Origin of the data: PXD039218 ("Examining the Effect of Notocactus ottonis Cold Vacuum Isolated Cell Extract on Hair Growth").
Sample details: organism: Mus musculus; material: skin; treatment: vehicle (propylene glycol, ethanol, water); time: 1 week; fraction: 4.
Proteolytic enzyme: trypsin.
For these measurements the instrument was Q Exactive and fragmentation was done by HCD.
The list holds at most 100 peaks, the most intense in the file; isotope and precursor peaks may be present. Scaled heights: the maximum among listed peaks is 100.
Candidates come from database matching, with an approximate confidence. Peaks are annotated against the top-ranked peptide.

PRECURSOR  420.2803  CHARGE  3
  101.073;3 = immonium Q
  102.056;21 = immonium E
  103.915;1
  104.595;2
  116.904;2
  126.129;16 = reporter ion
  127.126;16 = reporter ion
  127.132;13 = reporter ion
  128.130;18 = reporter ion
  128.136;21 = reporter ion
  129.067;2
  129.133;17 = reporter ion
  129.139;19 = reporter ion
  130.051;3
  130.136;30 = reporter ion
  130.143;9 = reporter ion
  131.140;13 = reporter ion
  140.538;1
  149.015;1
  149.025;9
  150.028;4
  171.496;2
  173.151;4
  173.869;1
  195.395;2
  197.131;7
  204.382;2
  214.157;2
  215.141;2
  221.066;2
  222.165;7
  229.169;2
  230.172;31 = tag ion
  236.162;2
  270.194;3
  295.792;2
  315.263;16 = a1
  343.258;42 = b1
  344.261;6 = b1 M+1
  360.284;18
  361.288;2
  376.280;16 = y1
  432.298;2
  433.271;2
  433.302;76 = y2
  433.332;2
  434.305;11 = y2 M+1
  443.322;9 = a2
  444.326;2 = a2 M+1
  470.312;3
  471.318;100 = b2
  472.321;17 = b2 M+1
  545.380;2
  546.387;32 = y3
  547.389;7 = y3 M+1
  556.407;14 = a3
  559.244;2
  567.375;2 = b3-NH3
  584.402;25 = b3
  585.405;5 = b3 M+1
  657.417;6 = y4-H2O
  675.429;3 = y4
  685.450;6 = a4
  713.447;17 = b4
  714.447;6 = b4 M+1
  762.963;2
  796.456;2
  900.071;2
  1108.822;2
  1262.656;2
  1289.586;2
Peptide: (tmt)-LQIELGK(tmt), possible; alternatively (tmt)-LQIEIGK(tmt), unlikely
These differ only by I and L, which have the same mass.
Neutral mass: 1257.819 Da